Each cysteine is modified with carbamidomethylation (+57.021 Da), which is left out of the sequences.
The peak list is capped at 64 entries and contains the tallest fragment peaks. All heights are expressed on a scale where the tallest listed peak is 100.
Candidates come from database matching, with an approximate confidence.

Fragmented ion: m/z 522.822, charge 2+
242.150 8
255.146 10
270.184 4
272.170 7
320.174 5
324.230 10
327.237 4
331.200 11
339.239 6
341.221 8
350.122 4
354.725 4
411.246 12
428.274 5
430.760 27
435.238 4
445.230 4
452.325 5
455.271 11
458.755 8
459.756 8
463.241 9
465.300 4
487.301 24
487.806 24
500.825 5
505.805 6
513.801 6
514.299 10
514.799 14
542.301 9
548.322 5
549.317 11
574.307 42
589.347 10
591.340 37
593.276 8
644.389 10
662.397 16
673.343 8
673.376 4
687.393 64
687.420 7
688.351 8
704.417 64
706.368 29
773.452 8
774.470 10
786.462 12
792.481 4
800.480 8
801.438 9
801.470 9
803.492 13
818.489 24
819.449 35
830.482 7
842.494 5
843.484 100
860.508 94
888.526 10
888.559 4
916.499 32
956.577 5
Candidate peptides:
  AIGVIYRPR (prob. 0.99)
Cleavages seen: 7 of 8
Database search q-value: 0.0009
Observed mass: 1043.629 Da
Assignments:
242.150 → b3
255.146 → y2-NH3
270.184 → internal-IGV
272.170 → y2
320.174 → internal-YR
341.221 → b4
411.246 → y3-NH3
428.274 → y3
430.760 → y7++
487.301 → y8++
487.806 → y8++ iso1
514.299 → precursor-NH3++
574.307 → y4-NH3
591.340 → y4
687.393 → y5-NH3
704.417 → y5
773.452 → b7
786.462 → y6-NH3
803.492 → y6
843.484 → y7-NH3
860.508 → y7
956.577 → y8-NH3
Probable co-eluting peptide: KPLIMMSPK [z=2] - y3 331.200, b3 339.239, b4 452.325, y5 593.276, y6 706.368, b7 801.438, y7 819.449, y8 916.499

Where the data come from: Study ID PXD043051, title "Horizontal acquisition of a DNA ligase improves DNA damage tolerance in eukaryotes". Taxon: Adineta vaga. Experimental condition: material: whole animal soluble protein extract. Proteolysis was carried out with trypsin. Measured on timsTOF Pro.